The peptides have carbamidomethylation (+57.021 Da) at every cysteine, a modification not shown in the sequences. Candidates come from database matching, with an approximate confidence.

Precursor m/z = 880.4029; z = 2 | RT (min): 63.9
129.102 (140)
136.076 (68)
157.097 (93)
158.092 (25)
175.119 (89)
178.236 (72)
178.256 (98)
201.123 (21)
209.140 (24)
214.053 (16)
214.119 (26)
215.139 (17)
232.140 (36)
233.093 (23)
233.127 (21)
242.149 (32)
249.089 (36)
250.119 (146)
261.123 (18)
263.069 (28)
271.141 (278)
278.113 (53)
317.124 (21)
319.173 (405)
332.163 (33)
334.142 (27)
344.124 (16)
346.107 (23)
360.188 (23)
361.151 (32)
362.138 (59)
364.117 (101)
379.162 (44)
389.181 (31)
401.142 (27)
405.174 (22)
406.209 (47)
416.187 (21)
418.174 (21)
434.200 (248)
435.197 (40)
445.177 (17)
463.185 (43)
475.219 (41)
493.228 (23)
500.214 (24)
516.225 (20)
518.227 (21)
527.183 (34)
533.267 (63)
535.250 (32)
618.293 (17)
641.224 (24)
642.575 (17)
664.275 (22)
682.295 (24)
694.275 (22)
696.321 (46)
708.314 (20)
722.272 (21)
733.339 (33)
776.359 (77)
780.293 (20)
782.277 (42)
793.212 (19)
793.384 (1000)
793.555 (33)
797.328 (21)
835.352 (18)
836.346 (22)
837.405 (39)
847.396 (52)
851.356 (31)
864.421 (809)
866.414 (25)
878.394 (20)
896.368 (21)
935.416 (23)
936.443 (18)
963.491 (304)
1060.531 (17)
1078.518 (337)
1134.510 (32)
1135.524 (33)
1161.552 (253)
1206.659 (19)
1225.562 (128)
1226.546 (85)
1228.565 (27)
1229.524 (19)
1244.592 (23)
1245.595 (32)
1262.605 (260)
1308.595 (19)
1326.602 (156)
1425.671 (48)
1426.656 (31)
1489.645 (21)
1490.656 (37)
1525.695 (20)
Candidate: GVNYTM[Oxidation]DVAPYVDSGR, 0.99
Modifications: oxidation on M6 | Elemental formula: C75H114N20O27S | Theoretical neutral mass: 1758.7883 Da | Explained intensity: 81% | Cleavages seen: 14 of 15 | Protein: Copper amine oxidase-like protein (Moth_2343, Q2RG10) | Species: Moorella thermoacetica | Observed mass: 1758.791 Da | Termini: one end was not made by the enzyme | Order not shown by the fragments: G1-V2
Peak labels:
a2	129.102
immonium Y	136.076
b2	157.097
y1-17	158.092
y1	175.119
int(VN)	214.119
y2	232.140
int(PY-28)	233.127
int(TM[Oxidation])	249.089
int(NY-28)	250.119
int(PY)	261.123
int(M[Oxidation]D)	263.069
b3	271.141
int(NY)	278.113
y3	319.173
int(APY)	332.163
int(TM[Oxidation]D-18)	346.107
int(NYT-18)	361.151
int(M[Oxidation]DV)	362.138
int(TM[Oxidation]D)	364.117
int(NYT)	379.162
a4	406.209
b4-18	416.187
b4	434.200
int(TM[Oxidation]DV)	463.185
int(PYVD)	475.219
b5-17	518.227
int(YTM[Oxidation]D)	527.183
y5	533.267
b5	535.250
b6-18	664.275
b6	682.295
y6	696.321
y7-17	776.359
b7-17	780.293
y7	793.384
y8-17	847.396
y8	864.421
b8	896.368
y9	963.491
y10	1078.518
y11-64	1161.552
y11	1225.562
y12-64	1262.605
b12-18	1308.595
b12	1326.602
y13-64	1425.671
y13	1489.645
y13 M+1	1490.656

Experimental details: The material is from Moorella thermoacetica ATCC 39073. Sample conditions: strain: ATCC 39073. Proteolysis: trypsin. The mass spectrometer used was Orbitrap Fusion Lumos, with HCD as the fragmentation method.